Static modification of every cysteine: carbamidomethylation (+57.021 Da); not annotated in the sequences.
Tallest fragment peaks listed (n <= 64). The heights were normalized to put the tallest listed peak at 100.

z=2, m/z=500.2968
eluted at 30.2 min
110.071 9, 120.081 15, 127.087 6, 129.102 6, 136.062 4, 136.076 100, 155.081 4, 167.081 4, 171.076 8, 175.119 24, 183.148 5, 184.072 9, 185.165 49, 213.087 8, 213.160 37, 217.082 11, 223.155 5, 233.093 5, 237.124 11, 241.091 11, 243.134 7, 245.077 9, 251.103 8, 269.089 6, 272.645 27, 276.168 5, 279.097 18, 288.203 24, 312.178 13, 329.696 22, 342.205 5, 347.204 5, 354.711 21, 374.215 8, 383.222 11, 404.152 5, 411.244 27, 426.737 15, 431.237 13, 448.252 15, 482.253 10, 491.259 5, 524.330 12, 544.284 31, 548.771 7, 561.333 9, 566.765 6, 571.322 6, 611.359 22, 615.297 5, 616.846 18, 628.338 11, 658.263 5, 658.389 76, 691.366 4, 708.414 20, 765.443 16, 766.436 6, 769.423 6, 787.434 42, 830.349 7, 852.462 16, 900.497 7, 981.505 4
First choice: VLEPLTATR [very high, 99%]
Modified residues: none
Elemental formula: C44H78N12O14
Monoisotopic mass: 998.5760 Da
Error: +3.0 ppm
Intensity explained: 32%
Bond coverage: 8 of 8
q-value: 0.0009
Fragment ions:
ion	m/z
y1+	175.12
y2+	276.17
y3+	347.20
y4+	448.25
y5+	561.33
y6+	658.39
y6++	329.70
y7+	787.43
y8+	900.50
b2+	213.16
b3+	342.21
y7-H2O+	769.42
a2+	185.17

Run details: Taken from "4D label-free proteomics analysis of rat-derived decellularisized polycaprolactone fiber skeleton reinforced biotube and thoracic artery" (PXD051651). Sample source (organism): Rattus norvegicus. Experimental condition: material: decellularized polycaprolactone fiber reinforced biotube. Enzyme used for proteolysis: trypsin. Fragmentation was carried out by HCD, with Orbitrap Fusion as the instrument.